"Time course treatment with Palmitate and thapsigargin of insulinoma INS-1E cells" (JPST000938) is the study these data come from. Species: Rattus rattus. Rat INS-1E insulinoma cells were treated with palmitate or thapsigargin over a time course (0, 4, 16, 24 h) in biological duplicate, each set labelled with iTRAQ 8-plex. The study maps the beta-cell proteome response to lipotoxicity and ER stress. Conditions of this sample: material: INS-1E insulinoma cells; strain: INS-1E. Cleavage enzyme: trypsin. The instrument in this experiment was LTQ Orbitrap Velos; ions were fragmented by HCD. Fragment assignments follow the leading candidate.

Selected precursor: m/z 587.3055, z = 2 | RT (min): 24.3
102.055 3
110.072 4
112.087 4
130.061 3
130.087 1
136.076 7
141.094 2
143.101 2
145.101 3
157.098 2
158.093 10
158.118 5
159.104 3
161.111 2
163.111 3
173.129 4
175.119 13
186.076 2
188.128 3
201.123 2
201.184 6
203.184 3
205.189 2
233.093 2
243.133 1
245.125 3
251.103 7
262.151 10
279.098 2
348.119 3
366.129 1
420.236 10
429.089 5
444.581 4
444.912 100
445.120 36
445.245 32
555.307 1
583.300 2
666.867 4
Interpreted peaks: 175.119 = y1, 262.151 = y2, 420.236 = b1, 583.300 = b2, 158.093 = y1-NH3, 245.125 = y2-NH3, 445.245 = y4-NH3, 555.307 = a2, 102.055 = imm. E, 112.087 = imm. R-NH3, 136.076 = imm. Y
Top hit: (+304.21)-DYETVSR (prob. 75%); alternatively (+304.21)-DYSLESR (prob. 5%)
Another sequence also explains some of the peaks.
Observed mass: 1172.596 Da